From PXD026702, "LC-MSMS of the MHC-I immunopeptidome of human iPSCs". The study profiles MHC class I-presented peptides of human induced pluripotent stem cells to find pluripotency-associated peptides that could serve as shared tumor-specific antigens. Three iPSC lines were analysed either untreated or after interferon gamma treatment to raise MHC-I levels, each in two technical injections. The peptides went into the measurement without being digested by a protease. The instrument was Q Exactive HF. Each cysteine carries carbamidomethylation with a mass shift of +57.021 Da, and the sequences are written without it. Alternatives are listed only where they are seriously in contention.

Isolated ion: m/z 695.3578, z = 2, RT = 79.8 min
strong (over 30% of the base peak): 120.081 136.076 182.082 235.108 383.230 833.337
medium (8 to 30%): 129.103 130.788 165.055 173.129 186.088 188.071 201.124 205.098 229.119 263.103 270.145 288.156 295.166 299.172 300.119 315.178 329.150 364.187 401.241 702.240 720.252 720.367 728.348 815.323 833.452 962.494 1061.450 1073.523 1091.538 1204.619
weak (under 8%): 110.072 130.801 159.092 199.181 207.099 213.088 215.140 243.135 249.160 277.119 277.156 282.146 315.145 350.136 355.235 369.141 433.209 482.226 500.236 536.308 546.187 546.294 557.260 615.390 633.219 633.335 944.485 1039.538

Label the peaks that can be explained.
205.10 is y1+ | 633.34 is y5+ | 720.37 is y6+ | 833.45 is y7+ | 962.49 is y8+ | 1091.54 is y9+ | 1204.62 is y10+ | 186.09 is b2+ | 299.17 is b3+ | 557.26 is b5+ | 315.15 is y2-H2O+ | 944.49 is y8-H2O+ | 1073.52 is y9-H2O+ | 282.15 is b3-NH3+ | 1039.54 is b10-H2O+ | 159.09 is Imm-W

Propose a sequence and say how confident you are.
NALEELSKATQW (99%)
Another precursor seems to contribute: MSDPDSSIIDFY, 2+, precursor 695.30. Ions: 182.08 is y1+ | 329.15 is y2+ | 546.19 is b5+ | 633.22 is b6+ | 720.25 is b7+ | 833.34 is b8+ | 1061.45 is b10+